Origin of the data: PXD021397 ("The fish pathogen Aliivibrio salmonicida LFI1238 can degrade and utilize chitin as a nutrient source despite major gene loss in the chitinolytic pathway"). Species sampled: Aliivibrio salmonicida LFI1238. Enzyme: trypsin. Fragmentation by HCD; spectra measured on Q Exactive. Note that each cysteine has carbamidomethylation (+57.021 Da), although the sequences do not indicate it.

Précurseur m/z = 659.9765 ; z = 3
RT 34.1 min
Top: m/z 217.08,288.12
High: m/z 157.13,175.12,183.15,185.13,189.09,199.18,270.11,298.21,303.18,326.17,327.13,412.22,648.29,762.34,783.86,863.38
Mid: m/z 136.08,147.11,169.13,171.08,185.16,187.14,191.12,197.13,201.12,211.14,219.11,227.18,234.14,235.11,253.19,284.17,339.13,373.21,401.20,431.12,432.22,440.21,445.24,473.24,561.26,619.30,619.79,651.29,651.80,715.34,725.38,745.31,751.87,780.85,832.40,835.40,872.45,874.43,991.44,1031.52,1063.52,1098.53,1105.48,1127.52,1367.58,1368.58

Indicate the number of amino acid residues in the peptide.
17 residues in total.

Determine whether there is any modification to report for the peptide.
No modification to report.

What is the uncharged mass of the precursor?
A neutral mass of 1976.908 Da follows from (m/z − 1.00728) × 3.

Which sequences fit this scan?
SEALPLDFNQTNSEEQR
Probability: 99%
Not ruled out: none found

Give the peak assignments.
- y1, 175.12
- y2, 303.18
- y3, 432.22
- y4, 561.26
- y5, 648.29
- y6, 762.34
- y7, 863.38
- y8, 991.44
- y9, 1105.48
- y11, 1367.58
- b2, 217.08
- b3, 288.12
- b4, 401.20
- y6-NH3, 745.31
- y13-NH3 2+, 780.85
- b3-H2O, 270.11
- a2, 189.09
- a4, 373.21
- internal AL-CO, 157.13
- internal LP-CO, 183.15
- internal AL, 185.13
- internal LP, 211.14
- internal PLD, 326.17
- internal PLDF, 473.24
- internal PLDFNQ, 715.34
- y11 isotope, 1368.58

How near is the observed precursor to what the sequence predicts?
Computed m/z 659.9765, giving +0.1 ppm error.